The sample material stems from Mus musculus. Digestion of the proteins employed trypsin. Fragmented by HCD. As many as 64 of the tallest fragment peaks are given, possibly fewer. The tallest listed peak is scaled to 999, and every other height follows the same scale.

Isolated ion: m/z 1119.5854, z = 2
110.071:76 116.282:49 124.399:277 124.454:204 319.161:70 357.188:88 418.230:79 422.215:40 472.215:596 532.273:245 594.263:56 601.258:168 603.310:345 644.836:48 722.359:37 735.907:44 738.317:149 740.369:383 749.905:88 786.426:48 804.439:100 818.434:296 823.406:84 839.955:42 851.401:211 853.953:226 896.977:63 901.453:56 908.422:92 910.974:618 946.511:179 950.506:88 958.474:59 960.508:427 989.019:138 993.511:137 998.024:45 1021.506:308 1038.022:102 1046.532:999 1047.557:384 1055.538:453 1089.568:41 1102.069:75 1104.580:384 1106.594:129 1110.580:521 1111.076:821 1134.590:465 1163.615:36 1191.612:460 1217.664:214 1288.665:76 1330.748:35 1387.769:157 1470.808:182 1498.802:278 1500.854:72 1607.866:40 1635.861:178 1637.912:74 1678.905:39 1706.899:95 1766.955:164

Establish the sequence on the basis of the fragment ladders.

The 2+ precursor at m/z 1119.5854 corresponds to a neutral mass of 2237.156 Da.

y series from the C-terminal end, starting value H2O + H+ (19.018):
y(n) 319.161: +300.143 = an open gap
y(n) 418.230: +99.069 = V
y(n) 532.273: +114.043 = N
y(n) 603.310: +71.037 = A
y(n) 740.369: +137.059 = H
y(n) 950.506: +210.137 = a gap consistent with L/I + P
y(n) 1047.557: +97.051 = P
y(n) 1104.580: +57.023 = G
y(n) 1217.664: +113.084 = L/I
y(n) 1330.748: +113.084 = L/I
y(n) 1387.769: +57.021 = G
y(n) 1500.854: +113.085 = L/I
y(n) 1637.912: +137.058 = H
y(n) 1766.955: +129.043 = E
The whole peptide (MH+) lies 471.21 above the last y ion, matching an open gap

b series read N-terminus first; origin at a proton (1.007):
b(n) 357.188: +356.181 = an open gap
b(n) 472.215: +115.027 = D
b(n) 601.258: +129.043 = E
b(n) 738.317: +137.059 = H
b(n) 851.401: +113.084 = L/I
b(n) 908.422: +57.021 = G
b(n) 1021.506: +113.084 = L/I
b(n) 1134.590: +113.084 = L/I
b(n) 1191.612: +57.022 = G
b(n) 1288.665: +97.053 = P
b(n) 1498.802: +210.137 = a gap consistent with L/I + P
b(n) 1635.861: +137.059 = H
b(n) 1706.899: +71.038 = A

What the steps support is [gap 356.181]DEHLGLLGP[gap 210.137]HANV[gap 300.143]; they leave the rest open. L stands for leucine or isoleucine, which have the same mass.

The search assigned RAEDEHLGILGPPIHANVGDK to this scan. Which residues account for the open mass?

- RAE: calculated 356.181, observed 356.181
- PI: calculated 210.137, observed 210.137
- GDK: calculated 300.143, observed 300.143
Calculated mass 2237.155 Da; observed 2237.156 Da.

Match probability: 99%
Peak labels:
ion	m/z
imm. H	110.071
y3	319.161
b3	357.188
y4	418.230
HANV internal	422.215
b4	472.215
y5	532.273
b5	601.258
y6	603.310
b12²⁺	644.836
y7-H2O	722.359
b6	738.317
y7	740.369
b14²⁺	749.905
b15²⁺	818.434
a7	823.406
b7	851.401
b16²⁺	853.953
b8	908.422
b17²⁺	910.974
y9	950.506
b18²⁺	960.508
b19²⁺	989.019
a9	993.511
b9	1021.506
b20-NH3²⁺	1038.022
b20²⁺	1046.532
y10	1047.557
y11	1104.580
a10	1106.594
precursor-H2O²⁺	1110.580
precursor-NH3²⁺	1111.076
b10	1134.590
a11	1163.615
b11	1191.612
y12	1217.664
b12	1288.665
y13	1330.748
y14	1387.769
a14	1470.808
b14	1498.802
y15	1500.854
a15	1607.866
b15	1635.861
y16	1637.912
a16	1678.905
b16	1706.899
y17	1766.955